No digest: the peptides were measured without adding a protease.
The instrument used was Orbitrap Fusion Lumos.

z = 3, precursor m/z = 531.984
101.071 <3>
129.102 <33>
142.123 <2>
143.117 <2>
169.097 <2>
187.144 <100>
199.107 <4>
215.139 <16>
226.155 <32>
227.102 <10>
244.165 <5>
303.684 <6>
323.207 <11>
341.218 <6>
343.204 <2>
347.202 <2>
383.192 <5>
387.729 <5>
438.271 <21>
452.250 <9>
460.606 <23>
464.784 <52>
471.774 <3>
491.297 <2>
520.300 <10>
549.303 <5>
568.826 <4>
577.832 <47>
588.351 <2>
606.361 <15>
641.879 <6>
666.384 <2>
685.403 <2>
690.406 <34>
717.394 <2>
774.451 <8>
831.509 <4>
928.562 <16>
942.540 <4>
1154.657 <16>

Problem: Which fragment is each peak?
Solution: {"244.165": "y2+", "341.218": "y3+", "438.271": "y4+", "606.361": "y6+", "303.684": "y6++", "831.509": "y8+", "928.562": "y9+", "464.784": "y9++", "1154.657": "y11+", "577.832": "y11++", "641.879": "y12++", "690.406": "y13++", "460.606": "y13+++", "215.139": "b2+", "666.384": "b6+", "129.102": "y1-H2O+", "226.155": "y2-H2O+", "323.207": "y3-H2O+", "520.300": "y10-H2O++", "568.826": "y11-H2O++", "187.144": "a2+", "169.097": "int PA", "199.107": "int PE-CO", "227.102": "int PE", "452.250": "int PKPE", "491.297": "int PPKPA", "549.303": "int PKPEP", "588.351": "int PPKPAP"}

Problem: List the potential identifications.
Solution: TIPKPEPPKPAPPPK
Match confidence: confident, 99%
Lower-ranked matches: none